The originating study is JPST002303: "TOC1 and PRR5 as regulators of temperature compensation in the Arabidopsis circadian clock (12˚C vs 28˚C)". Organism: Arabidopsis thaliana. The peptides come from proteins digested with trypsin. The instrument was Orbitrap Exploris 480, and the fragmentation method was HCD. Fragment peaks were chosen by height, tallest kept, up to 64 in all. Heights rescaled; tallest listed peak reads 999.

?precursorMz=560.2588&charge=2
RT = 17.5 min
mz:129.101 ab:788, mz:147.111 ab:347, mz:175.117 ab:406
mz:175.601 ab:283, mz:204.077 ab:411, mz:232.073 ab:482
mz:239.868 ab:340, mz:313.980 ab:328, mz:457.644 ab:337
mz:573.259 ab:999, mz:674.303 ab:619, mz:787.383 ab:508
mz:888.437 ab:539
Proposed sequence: C[+57.0215]ATITPDEGR [confident, 99%]
Modified residues: carbamidomethylation on C1; Matched intensity: 62%; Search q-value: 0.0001; Observed mass: 1118.503 Da
Assigned peaks: 175.117 -> y1, 573.259 -> y5, 674.303 -> y6, 787.383 -> y7, 888.437 -> y8, 232.073 -> b2, 204.077 -> a2